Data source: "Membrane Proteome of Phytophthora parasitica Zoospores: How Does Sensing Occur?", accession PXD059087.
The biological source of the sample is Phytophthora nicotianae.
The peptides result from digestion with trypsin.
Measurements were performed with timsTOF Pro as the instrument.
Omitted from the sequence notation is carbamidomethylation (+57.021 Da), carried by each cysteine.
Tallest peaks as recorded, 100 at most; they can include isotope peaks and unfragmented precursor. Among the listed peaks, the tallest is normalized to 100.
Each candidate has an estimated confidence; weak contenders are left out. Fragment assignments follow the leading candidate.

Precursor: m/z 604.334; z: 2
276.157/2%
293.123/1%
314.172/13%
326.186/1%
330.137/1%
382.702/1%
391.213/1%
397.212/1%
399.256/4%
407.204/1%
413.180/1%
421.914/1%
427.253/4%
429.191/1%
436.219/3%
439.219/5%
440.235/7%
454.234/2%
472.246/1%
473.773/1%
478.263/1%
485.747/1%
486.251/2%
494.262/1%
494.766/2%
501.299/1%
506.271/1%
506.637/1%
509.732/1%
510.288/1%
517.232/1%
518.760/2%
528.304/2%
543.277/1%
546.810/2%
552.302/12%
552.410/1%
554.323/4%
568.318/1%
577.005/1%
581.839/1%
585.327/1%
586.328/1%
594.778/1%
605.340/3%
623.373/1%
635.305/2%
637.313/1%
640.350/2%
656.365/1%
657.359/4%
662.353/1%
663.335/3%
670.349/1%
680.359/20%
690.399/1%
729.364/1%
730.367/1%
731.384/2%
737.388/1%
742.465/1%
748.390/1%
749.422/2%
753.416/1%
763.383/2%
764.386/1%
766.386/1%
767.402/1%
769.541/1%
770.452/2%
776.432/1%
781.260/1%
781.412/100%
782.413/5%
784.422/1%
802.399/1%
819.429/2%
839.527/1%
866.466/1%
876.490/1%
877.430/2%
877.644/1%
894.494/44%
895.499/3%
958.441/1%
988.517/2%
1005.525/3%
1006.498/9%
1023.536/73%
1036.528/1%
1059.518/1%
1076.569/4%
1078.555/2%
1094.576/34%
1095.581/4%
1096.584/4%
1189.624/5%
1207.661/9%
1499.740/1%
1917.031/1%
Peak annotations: y2+ +EK = 276.16; y3+ +Y = 439.22; y4+ +L = 552.30; y5+ +Q = 680.36; y6+ +T = 781.41; y6++ = 391.21; y7+ +I = 894.49; y8+ +E = 1023.54; y9+ +A = 1094.58; b3+ +LAE = 314.17; b4+ +I = 427.25; b5+ +T = 528.30; b6+ +Q = 656.37; y5-H2O+ = 662.35; y5-NH3+ = 663.34; y7-H2O+ = 876.49; y8-H2O+ = 1005.53; y9-H2O+ = 1076.57; b5-H2O+ = 510.29; precursor+ = 1207.66; y6+ 13C = 782.41; y7+ 13C = 895.50; y9+ 13C = 1095.58; y9+ 13C2 = 1096.58
Potential peptides:
* LAEITQLYEK: 0.99
Matched intensity: 75%
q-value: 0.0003
Observed mass: 1206.653 Da